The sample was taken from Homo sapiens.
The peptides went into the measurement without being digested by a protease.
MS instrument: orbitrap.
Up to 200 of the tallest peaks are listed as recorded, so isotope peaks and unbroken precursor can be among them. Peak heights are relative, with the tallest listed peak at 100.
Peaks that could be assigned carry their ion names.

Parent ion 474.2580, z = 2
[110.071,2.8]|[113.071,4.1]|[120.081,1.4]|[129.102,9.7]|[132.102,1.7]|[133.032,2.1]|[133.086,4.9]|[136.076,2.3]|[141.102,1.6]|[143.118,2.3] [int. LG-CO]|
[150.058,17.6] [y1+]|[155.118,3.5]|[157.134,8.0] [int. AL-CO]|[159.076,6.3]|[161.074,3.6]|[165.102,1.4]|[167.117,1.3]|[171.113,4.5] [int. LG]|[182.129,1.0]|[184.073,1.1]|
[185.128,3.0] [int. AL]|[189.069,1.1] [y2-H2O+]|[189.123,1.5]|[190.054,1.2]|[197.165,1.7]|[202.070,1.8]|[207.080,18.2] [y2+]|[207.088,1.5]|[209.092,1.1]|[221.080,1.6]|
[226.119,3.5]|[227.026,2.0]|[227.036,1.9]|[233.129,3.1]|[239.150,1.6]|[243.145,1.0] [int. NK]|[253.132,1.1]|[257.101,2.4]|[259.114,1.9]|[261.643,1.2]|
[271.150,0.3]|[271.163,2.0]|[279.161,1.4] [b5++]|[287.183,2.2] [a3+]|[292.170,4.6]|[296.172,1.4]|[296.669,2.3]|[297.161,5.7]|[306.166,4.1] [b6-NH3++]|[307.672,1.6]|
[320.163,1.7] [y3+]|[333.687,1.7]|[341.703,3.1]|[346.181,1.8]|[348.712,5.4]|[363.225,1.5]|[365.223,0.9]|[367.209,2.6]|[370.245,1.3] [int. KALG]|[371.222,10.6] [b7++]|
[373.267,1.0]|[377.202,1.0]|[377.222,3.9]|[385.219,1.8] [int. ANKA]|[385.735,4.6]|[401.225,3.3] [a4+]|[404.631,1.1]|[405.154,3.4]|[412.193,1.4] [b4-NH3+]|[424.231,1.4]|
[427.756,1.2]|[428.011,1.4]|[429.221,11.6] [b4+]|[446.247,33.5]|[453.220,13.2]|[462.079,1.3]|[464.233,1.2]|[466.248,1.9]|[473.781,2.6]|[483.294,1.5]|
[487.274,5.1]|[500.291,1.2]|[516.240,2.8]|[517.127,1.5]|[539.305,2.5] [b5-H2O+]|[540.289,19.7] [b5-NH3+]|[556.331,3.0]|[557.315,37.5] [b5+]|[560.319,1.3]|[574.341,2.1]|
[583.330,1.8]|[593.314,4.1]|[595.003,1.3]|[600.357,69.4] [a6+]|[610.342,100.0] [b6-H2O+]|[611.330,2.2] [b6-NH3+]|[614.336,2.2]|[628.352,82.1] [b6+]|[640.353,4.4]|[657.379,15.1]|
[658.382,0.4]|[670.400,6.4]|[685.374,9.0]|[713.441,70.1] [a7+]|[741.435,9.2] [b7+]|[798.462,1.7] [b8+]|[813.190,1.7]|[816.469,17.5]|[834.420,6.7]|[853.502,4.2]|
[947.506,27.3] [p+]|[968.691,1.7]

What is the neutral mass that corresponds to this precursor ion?
It is 946.501 Da, since (m/z − 1.00728) × 2 gives that value.

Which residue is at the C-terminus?
M, methionine.

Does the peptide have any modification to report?
No reportable modification.

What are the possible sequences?
* SRANKALGM	98%